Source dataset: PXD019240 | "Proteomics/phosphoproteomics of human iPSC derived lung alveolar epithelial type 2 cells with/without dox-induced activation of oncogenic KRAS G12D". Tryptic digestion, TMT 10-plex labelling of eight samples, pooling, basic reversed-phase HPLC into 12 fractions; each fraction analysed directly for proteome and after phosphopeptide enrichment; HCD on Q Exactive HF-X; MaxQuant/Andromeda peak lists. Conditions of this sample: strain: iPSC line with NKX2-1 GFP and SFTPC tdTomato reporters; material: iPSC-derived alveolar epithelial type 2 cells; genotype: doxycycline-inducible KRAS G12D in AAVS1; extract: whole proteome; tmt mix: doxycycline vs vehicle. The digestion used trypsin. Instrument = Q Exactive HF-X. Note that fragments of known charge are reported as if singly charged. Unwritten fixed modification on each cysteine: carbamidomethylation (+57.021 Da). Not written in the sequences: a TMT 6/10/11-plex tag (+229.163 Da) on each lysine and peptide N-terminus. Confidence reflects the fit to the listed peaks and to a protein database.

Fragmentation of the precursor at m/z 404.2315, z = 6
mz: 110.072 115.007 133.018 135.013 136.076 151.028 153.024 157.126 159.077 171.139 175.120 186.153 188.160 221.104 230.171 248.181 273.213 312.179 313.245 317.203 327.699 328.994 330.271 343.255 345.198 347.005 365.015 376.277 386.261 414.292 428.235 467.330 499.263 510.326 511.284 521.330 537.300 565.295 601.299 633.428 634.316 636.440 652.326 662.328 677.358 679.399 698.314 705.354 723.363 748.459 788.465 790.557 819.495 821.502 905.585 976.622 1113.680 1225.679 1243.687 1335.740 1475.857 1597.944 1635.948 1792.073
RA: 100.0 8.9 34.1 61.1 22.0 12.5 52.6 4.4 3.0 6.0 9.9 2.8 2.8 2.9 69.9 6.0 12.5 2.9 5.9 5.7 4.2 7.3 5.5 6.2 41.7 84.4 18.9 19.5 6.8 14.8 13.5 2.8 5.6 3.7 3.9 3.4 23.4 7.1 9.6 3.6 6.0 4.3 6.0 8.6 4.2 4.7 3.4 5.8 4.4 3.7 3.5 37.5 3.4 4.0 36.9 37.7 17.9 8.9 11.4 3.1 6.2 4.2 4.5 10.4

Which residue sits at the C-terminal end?
K (lysine).

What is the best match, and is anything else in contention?
DM[Oxidation]HSAYKHADGKK
Posterior probability: 99%

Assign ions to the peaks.
110.072: H immonium
136.076: Y immonium
230.171: tag ion
317.203: a1
345.198: b1
376.277: y1
428.235: b2-CH4SO
565.295: b3-CH4SO
601.299: a3
652.326: b4-CH4SO
679.399: internal SAYK
698.314: b4-H2O
723.363: b5-CH4SO
790.557: y3
905.585: y4
976.622: y5
1113.680: y6
1243.687: b7-CH4SO
1792.073: y10

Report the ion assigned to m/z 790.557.
What appears at m/z 790.557 is y3, namely the last 3 residues (GKK), charge 1+.

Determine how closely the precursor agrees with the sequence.
Computed m/z 404.2315, giving 0.0 ppm error.